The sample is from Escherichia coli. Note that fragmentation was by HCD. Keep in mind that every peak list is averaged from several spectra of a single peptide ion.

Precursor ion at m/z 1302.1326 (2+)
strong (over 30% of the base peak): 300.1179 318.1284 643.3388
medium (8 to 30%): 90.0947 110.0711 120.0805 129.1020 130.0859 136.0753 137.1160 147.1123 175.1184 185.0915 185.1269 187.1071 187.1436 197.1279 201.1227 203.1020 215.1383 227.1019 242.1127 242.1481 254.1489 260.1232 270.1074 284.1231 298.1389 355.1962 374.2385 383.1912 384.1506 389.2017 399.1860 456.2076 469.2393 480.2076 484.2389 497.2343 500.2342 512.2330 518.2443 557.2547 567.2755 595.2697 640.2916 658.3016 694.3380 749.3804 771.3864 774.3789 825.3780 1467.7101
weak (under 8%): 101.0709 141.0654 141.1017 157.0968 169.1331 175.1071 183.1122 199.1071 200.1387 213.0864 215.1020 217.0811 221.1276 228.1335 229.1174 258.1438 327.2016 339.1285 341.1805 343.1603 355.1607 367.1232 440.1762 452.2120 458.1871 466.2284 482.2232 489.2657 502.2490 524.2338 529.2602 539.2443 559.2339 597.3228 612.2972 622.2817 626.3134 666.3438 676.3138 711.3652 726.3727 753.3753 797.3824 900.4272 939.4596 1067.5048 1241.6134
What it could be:
* TTDVTGTIELPEGVEM(+57.02)VMPGDNIK - 0.80
* something unlisted - 0.20
Peaks accounted for:
- 129.10: y(1)-H2O
- 130.09: y(1)-NH3
- 147.11: y(1)
- 175.11: a(2)
- 185.09: b(2)-H2O
- 203.10: b(2)
- 242.11: internal TGT-H2O
- 258.14: internal VTG
- 260.12: internal TGT
- 270.11: internal PGD
- 284.12: internal PEG
- 300.12: b(3)-H2O
- 318.13: b(3)
- 343.16: internal DNI
- 374.24: y(3)
- 383.19: internal PEGV
- 384.15: internal PGDN
- 399.19: b(4)-H2O
- 489.27: y(4)
- 497.23: internal PGDNI
- 500.23: b(5)-H2O
- 512.23: internal PEGVE
- 518.24: b(5)
- 529.26: y(5)-NH3
- 557.25: b(6)-H2O
- 626.31: y(6)-NH3
- 643.34: y(6)
- 658.30: b(7)-H2O
- 676.31: b(7)
- 771.39: b(8)-H2O
- 774.38: y(7)
- 900.43: b(9)-H2O